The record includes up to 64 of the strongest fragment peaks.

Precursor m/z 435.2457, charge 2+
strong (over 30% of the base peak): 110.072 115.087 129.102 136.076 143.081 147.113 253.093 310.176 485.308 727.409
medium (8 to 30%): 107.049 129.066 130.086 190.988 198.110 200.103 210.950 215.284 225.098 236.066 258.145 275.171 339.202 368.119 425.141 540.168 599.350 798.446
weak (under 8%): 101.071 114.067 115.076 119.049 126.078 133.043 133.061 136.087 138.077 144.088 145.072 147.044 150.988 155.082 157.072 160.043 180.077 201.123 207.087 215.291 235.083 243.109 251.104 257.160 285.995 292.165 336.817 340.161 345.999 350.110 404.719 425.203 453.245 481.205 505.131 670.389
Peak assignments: y(1) at 147.113, y(2) at 275.171, y(4) at 485.308, y(5) at 599.350, y(6) at 670.389, y(7) at 727.409, y(8) at 798.446, b(2) at 143.081, b(3) at 200.103, y(1)-H2O at 129.102, y(1)-NH3 at 130.086, y(2)-H2O at 257.160, y(2)-NH3 at 258.145, a(2) at 115.087, int. GAN at 243.109, int. PLQ at 339.202, int. GANP at 340.161, int. NPLQ at 453.245, imm. Q at 101.071
What it could be: {"AAGANPLQK": "99%"}
Modifications: none
Formula: C37H64N12O12
Calculated mass: 868.4767 Da
Precursor error: +0.2 ppm
Explained intensity: 45%
Bonds covered: 7 of 8
Organism: Synechocystis sp.
Observed mass: 868.477 Da

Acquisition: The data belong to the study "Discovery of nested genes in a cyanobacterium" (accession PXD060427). Species sampled: Synechocystis sp. PCC 6803. The study combined ribosome profiling and deep proteomics to identify nested genes in the cyanobacterium Synechocystis sp. PCC 6803. FLAG-tagged proteins, including nested-gene products and their host-gene products, with sfGFP-FLAG as control, were expressed from a rhamnose-inducible plasmid and subjected to anti-FLAG co-immunoprecipitation in triplicate. Sample details: strain: PCC 6803 wild type; material: cells; genotype: wild type carrying rhamnose-inducible FLAG-tagged protein plasmid; medium: CD medium, high-density cultivation; time: 24 h after rhamnose induction; extract: anti-FLAG co-immunoprecipitation eluate. Protease: trypsin. Acquired on Q Exactive HF. Charge deconvolution was applied to those fragments whose charge was readable.